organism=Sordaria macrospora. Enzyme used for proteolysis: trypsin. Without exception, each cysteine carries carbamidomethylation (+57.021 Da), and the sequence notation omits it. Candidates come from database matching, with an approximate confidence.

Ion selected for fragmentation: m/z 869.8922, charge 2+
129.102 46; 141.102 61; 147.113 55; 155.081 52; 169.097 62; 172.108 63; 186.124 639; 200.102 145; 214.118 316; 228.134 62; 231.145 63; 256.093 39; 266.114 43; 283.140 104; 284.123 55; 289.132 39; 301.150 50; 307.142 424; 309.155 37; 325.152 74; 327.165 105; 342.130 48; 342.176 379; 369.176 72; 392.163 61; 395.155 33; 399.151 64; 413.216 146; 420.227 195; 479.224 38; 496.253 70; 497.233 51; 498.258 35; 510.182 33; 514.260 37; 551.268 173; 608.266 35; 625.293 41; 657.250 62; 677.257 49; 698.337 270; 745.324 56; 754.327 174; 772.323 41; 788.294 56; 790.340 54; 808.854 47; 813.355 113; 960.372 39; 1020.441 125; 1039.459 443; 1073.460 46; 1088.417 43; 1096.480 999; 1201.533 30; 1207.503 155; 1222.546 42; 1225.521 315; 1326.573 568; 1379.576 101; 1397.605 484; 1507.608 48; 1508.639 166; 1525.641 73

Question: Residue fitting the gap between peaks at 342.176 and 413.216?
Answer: Taking the difference yields 71.040, in agreement with alanine (A), residue mass 71.037.

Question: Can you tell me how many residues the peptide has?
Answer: The peptide is 15 residues long.

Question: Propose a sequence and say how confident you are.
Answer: NVQATEGPEDFMICK
Confidence in the match: secure

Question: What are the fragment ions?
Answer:
129.102  y1-H2O
147.113  y1
155.081  int GP
172.108  int QA-CO
186.124  a2
200.102  int QA
214.118  b2
228.134  int VQ
266.114  int EGP-H2O
283.140  int QAT-H2O
284.123  int EGP
289.132  y2-H2O
301.150  int QAT
307.142  y2
325.152  b3-NH3
342.130  int PED
342.176  b3
399.151  int GPED
413.216  b4
420.227  y3
496.253  b5-H2O
497.233  b5-NH3
514.260  b5
551.268  y4
625.293  b6-H2O
698.337  y5
754.327  y13-H2O^2
813.355  y6
1039.459  y8
1096.480  y9
1207.503  y10-H2O
1225.521  y10
1326.573  y11
1397.605  y12
1508.639  y13-NH3

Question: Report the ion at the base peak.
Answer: The signal at m/z 1096.480 corresponds to y9, namely the last 9 residues (GPEDFMICK), charge 1+.

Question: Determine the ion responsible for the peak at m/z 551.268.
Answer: m/z 551.268 is y4: the last 4 residues (MICK), charge 1+.

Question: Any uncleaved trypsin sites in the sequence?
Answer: Missed cleavages: none.

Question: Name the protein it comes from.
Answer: Heat shock protein Hsp88 (SMACR_01721, A0A8S8ZYJ1), residues 467 to 481.